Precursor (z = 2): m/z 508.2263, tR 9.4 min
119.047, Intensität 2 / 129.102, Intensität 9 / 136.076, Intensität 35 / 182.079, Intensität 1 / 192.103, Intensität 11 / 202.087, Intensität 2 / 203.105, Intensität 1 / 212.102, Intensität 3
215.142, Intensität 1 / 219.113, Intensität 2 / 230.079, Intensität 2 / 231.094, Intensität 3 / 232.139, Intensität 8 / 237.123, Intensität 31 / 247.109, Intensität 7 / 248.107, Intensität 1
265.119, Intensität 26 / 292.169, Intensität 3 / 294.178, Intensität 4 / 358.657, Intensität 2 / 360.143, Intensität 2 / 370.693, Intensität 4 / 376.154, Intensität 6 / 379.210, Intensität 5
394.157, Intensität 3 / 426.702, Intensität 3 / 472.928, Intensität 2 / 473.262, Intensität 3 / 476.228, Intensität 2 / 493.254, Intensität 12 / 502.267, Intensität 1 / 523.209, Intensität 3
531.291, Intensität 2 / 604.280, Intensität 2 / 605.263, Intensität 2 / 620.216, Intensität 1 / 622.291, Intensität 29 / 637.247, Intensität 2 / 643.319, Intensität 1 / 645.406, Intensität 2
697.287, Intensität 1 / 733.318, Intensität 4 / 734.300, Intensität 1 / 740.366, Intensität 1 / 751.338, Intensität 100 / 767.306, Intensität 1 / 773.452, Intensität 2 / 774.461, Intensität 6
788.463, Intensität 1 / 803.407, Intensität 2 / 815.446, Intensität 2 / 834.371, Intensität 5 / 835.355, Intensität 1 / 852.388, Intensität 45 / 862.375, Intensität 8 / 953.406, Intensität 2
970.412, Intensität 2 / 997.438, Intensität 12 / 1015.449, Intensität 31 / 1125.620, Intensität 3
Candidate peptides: {"YTEENFGR": "confident, 99%"}
Modified residues: none
Formula: C44H62N12O16
Precursor error: -2.6 ppm
Bond coverage: 6 of 7
Order not shown by the fragments: G7-R8
Ion assignments: y2 at 232.139 | y3 at 379.210 | y4 at 493.254 | y5 at 622.291 | y6 at 751.338 | y7 at 852.388 | y7^2 at 426.702 | b2 at 265.119 | b3 at 394.157 | b4 at 523.209 | b5 at 637.247 | y4-NH3 at 476.228 | y5-H2O at 604.280 | y5-NH3 at 605.263 | y6-H2O at 733.318 | y6-NH3 at 734.300 | y7-H2O at 834.371 | y7-NH3 at 835.355 | b2-H2O at 247.109 | b3-H2O at 376.154 | b5-NH3 at 620.216 | a2 at 237.123 | precursor at 1015.449 | TEE internal at 360.143 | immonium Y at 136.076

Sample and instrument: The sample: organism: Schwanniomyces etchellsii; strain: CECT 11406; material: yeast cells. Peptides were generated by digestion with trypsin. Measured on TripleTOF 6600+.